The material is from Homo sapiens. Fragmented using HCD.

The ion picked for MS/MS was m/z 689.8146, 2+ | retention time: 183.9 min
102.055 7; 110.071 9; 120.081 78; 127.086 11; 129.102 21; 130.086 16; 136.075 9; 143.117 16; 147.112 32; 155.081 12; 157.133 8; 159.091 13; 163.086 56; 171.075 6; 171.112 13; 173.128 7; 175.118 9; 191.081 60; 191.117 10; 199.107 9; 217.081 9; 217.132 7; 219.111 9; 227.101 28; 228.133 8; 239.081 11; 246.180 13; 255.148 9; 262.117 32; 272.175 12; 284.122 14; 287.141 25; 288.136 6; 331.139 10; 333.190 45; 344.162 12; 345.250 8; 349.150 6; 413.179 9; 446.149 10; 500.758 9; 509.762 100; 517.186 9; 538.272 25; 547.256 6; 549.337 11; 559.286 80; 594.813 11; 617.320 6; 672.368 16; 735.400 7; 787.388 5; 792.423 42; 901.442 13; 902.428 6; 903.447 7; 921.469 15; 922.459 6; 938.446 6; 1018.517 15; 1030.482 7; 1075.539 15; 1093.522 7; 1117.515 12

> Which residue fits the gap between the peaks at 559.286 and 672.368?
The spacing of 113.082 matches leucine or isoleucine (L/I), whose residue mass is 113.084.

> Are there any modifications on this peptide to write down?
Yes. The peptide carries the following: carbamylation on the N-terminus.

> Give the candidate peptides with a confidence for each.
- (carb)-FASENDLPEWK	0.99

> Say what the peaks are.
102.06 (E immonium), 120.08 (F immonium), 129.10 (y1-H2O), 130.09 (y1-NH3), 147.11 (y1), 159.09 (W immonium), 163.09 (a1), 191.08 (b1), 199.11 (PE-CO internal), 217.08 (SE internal), 227.10 (PE internal), 262.12 (b2), 331.14 (b3-H2O), 333.19 (y2), 349.15 (b3), 413.18 (PEW internal), 446.15 (SEND internal), 559.29 (y4), 672.37 (y5), 787.39 (y6), 901.44 (y7), 1030.48 (y8), 1117.52 (y9)

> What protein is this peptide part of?
Ran-specific GTPase-activating protein (RANBP1, P43487), residues 58 to 68.

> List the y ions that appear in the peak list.
y1, y2, y4, y5, y6, y7, y8 and y9.

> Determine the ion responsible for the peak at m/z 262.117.
m/z 262.117: b2, the first 2 residues (FA), charge 1+.